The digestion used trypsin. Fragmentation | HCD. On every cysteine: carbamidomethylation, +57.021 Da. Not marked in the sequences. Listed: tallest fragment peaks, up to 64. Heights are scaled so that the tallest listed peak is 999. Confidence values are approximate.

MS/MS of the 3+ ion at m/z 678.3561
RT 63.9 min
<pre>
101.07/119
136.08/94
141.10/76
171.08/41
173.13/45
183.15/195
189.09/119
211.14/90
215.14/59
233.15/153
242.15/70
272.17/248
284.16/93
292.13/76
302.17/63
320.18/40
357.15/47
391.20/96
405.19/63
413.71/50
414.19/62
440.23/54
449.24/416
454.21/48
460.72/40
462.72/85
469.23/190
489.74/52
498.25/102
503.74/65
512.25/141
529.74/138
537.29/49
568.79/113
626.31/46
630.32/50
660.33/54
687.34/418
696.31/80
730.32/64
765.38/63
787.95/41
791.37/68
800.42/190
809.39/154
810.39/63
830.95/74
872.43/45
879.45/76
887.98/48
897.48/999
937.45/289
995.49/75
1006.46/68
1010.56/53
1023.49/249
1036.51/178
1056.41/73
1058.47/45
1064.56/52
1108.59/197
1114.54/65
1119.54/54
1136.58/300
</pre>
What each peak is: 101.07 -> imm. Q, 183.15 -> int(IP-CO), 211.14 -> int(IP), 272.17 -> y2, 357.15 -> b7-NH3 2+, 414.19 -> b8 2+, 440.23 -> y8-H2O 2+, 449.24 -> y8 2+, 454.21 -> b9-NH3 2+, 462.72 -> b9 2+, 503.74 -> b10-NH3 2+, 512.25 -> b10 2+, 568.79 -> b11 2+, 630.32 -> y5, 687.34 -> y6, 730.32 -> b7, 800.42 -> y7, 830.95 -> y15 2+, 887.98 -> y16 2+, 897.48 -> y8, 1006.46 -> b10-NH3, 1010.56 -> y9, 1023.49 -> b10, 1108.59 -> a11, 1119.54 -> b11-NH3, 1136.58 -> b11
Possible identities:
1. GSNNSNRPPVIPLGTQEPR (confidence 99%)
Formula: C85H141N29O29
Calculated monoisotopic mass: 2032.0450 Da
Error: +0.7 ppm
Share of listed intensity explained: 58%
Bonds covered: 11 of 18
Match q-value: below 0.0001
Precursor neutral mass: 2032.046 Da